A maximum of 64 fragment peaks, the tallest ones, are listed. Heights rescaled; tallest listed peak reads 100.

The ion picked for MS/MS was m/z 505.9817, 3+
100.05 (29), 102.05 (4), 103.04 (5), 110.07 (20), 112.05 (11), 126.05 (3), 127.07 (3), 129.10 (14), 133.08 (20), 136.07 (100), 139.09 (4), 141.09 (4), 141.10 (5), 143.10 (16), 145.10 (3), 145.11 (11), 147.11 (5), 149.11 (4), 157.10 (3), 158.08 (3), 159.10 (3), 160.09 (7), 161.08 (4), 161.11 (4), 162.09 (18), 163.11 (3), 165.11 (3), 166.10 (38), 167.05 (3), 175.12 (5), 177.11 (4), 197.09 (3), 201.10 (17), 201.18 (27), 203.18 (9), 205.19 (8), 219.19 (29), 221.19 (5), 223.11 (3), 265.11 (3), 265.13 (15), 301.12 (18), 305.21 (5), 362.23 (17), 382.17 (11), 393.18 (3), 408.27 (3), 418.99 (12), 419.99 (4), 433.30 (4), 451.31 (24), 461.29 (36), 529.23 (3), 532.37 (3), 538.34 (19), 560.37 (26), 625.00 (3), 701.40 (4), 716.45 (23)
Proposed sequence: [iTRAQ8plex]-GVVVGVYSK[iTRAQ8plex]
Certainty: 99%
Other possibilities: none
PTMs: an iTRAQ 8-plex tag on the N-terminus and an iTRAQ 8-plex tag on K9 | Formula: C56[13C]14H118N16[15N]2O18 | Bonds covered: 7 of 8 | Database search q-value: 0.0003 | Protein match: Cytosol aminopeptidase (S-Lap5, Q8T4F1) | Position in protein: 62-70 | Neutral mass: 1514.923 Da | Residues whose order the peaks leave open: V4-G5
Peak identities:
mz,ion
451.31,y1 +K[iTRAQ8plex]
538.34,y2 +S
701.40,y3 +Y
362.23,b1 +[iTRAQ8plex]-G
461.29,b2 +V
560.37,b3 +V
716.45,b5 +VG
433.30,a2
532.37,a3
136.07,imm(Y)
305.21,whole tag

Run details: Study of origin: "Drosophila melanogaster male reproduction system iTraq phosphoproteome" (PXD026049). Taxonomy: Drosophila melanogaster. Sample conditions: material: male reproductive system (testis, accessory gland, ejaculatory duct, ejaculatory bulb); extract: TiO2 phosphopeptide enrichment; mixed conditions: Wolbachia wMel-infected and uninfected males, 3 replicates each. Proteins were proteolysed with trypsin. Spectra were acquired by HCD fragmentation; the instrument was Q Exactive HF.